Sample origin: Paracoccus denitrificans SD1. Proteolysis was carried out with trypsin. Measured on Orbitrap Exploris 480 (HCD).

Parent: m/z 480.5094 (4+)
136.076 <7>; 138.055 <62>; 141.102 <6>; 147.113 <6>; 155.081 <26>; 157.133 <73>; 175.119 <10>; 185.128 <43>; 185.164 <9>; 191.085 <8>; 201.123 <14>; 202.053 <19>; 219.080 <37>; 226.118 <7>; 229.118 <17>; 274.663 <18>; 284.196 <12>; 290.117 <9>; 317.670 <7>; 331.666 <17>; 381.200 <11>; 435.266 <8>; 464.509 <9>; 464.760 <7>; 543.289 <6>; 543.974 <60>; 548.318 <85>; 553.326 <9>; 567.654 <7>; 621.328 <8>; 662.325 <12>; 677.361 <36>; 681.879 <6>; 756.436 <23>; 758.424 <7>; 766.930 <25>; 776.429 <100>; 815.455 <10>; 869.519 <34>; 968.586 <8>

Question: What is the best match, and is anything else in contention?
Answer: AM[Oxidation]APGLEQHVIGIRPGEK (99%)

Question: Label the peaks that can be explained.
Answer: 543.974 (y15^3), 219.080 (b2), 869.519 (y8), 155.081 (b2-CH4SO), 766.930 (y14^2), 756.436 (y7), 662.325 (int PGLEQH), 815.455 (y15^2), 553.326 (y10^2), 290.117 (b3), 464.509 (precursor-CH4SO^4), 968.586 (y9), 435.266 (y8^2), 191.085 (a2), 567.654 (y16^3), 758.424 (y14-NH3^2), 464.760 (precursor-CH4SO^4 13C), 226.118 (b3-CH4SO), 681.879 (y12^2), 147.113 (y1)
Probably mixed in: AIVEPYIR (2+, m/z 480.78): 175.119 (y1), 185.128 (b2), 284.196 (b3), 548.318 (y4), 677.361 (y5), 776.429 (y6)